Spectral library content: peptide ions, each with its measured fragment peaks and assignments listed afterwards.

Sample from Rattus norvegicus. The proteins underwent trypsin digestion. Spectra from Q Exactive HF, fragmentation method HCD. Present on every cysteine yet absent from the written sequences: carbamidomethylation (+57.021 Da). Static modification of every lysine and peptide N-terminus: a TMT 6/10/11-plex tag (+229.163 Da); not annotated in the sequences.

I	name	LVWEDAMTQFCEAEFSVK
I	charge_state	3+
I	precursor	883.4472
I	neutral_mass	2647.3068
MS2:
376.276 1000 y1
562.377 832 y3
709.447 793 y4
943.510 657 b6
1074.554 518 b7
475.345 499 y2
838.490 423 y5
345.225 383
120.081 377 Imm-F
872.474 377 b5
953.493 364
909.527 364 y6
136.076 260
1116.557 257
230.113 245 int(TQ)
1175.595 243 b8
104.053 232 Imm-M
1303.659 229 b9
230.171 215 tag ion
1143.667 192
1030.574 192
1038.570 189 y7
343.255 189 b1
588.302 188
442.323 183 b2
290.081 178 int(CE)
579.296 177
804.484 174
1198.599 170 y8
361.117 158 int(CEA)
757.449 149 b4
1450.713 142
1421.754 131
472.261 131
1285.651 121 b9-H2O
308.107 117 int(FC)
725.863 111
1345.670 110 y9
169.097 107
133.044 105 Imm-C(cam)
628.400 102 b3
1157.586 101 b8-H2O
101.072 100 Imm-Q
1229.634 98
643.331 94
107.967 91
437.152 89 int(FCE)
621.346 88
825.437 86
1046.568 86
201.087 85 int(EA)
678.369 83
1423.721 82
536.240 80
460.252 79
387.188 79
175.119 78
1223.495 78
359.194 77
1609.834 74
268.167 74
263.142 69
346.141 68
215.085 65
//
Conf.: 99%